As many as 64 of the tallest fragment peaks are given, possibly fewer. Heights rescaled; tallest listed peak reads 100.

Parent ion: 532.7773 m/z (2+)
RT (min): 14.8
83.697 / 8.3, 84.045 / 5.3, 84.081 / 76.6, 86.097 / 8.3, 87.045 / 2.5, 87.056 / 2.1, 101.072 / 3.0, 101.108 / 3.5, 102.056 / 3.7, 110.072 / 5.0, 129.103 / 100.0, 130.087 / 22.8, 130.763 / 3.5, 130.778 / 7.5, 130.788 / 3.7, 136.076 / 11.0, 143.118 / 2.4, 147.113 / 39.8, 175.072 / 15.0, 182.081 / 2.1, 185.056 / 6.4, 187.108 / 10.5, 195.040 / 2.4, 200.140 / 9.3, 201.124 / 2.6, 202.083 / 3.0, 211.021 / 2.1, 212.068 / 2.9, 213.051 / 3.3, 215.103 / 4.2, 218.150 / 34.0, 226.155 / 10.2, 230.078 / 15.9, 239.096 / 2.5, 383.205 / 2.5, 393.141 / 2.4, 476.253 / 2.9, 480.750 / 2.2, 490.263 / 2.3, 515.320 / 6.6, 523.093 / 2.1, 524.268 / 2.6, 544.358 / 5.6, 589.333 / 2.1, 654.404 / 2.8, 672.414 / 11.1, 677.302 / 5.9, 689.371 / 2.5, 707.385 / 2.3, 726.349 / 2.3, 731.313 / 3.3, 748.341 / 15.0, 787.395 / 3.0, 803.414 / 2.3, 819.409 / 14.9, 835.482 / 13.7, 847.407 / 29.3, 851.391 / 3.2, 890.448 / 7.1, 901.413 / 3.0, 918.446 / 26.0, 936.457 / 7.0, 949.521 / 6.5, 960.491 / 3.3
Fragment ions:
ion	m/z
y1 +K	147.113
y2 +A	218.150
y5 +RAV	544.358
y6 +Q	672.414
y7 +Y	835.482
y8 +N	949.521
b2 +DN	230.078
b3 +Y	393.141
b5 +QR	677.302
b6 +A	748.341
b7 +V	847.407
b8 +A	918.446
y1-H2O	129.103
y1-NH3	130.087
y2-H2O	200.140
y2-NH3	201.124
b2-H2O	212.068
b2-NH3	213.051
b6-NH3	731.313
b8-NH3	901.413
a2	202.083
a7	819.409
a8	890.448
parent-NH3²⁺	524.268
Q-NH3 immonium	84.045
K-NH3 immonium	84.081
N immonium	87.056
Q immonium	101.072
K immonium	101.108
Y immonium	136.076
Peptide: DNYQRAVAK (confidence 0.99)
PTMs: none | Formula: C45H73N15O15 | Monoisotopic mass: 1063.5411 Da | Error: -0.9 ppm | Protein's organism: Homo sapiens | Measured neutral mass: 1063.540 Da

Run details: Sample: Homo sapiens. Protease: none. MS instrument: Q Exactive HF.